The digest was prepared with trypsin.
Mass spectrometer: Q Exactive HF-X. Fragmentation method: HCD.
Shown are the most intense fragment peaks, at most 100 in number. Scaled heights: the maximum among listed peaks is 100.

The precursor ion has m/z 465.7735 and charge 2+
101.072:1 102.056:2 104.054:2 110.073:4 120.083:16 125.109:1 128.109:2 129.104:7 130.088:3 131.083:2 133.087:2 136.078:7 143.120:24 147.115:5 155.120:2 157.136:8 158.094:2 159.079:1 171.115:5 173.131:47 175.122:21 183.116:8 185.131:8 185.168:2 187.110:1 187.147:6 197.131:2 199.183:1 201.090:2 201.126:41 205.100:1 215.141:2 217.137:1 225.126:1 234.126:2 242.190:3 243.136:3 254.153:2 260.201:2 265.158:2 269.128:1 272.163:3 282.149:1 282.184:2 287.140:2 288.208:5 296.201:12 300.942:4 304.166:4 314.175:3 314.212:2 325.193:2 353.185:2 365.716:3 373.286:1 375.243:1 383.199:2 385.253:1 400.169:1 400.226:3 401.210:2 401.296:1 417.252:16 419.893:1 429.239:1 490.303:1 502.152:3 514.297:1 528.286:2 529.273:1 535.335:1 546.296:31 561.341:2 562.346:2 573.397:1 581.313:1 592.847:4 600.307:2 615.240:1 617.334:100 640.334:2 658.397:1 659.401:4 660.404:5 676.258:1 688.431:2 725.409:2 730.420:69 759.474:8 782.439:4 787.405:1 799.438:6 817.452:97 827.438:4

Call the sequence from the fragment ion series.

In neutral form, the 2+ precursor at m/z 465.7735 has a mass of 929.532 Da.

For the y series, read from the C-terminus and start from water plus a proton (19.018):
y1 175.122: +156.104 = R
y2 304.166: +129.044 = E
y3 417.252: +113.086 = L/I
y4 546.296: +129.044 = E
y5 617.334: +71.038 = A
y6 730.420: +113.086 = L/I
y7 817.452: +87.032 = S
Delta (MH+ - last y): 113.09 = L/I

Stepping through the b ions from the N-terminus, beginning from a proton (1.007):
b2 201.126: +200.119 = tentatively L/I + S, or T + V, order unknown
b3 314.212: +113.086 = L/I
b4 385.253: +71.041 = A
b5 514.297: +129.044 = E
From the final b ion to the whole peptide (MH+ minus water): 398.23 = an open gap

ISIAELER is the matched peptide, and its calculated mass is 929.518 Da. Note that the steps do not separate L from I.

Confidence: 99%
Peak assignments:
y1 175.122
y2 304.166
y3 417.252
y4 546.296
y5 617.334
y6 730.420
y6 2+ 365.716
y7 817.452
b2 201.126
b3 314.212
b4 385.253
b5 514.297
y1-NH3 158.094
y2-NH3 287.140
y3-NH3 400.226
y4-H2O 528.286
y4-NH3 529.273
y5-NH3 600.307
y7-H2O 799.438
b2-H2O 183.116
b3-H2O 296.201
a2 173.131
int IA-CO 157.136
int IA 185.131
int AE 201.090
int EL-CO 215.141
int EL-H2O 225.126
int EL 243.136
int SIA-H2O 254.153
int SIA 272.163
int IAE 314.175
int SIAE 401.210
imm(E) 102.056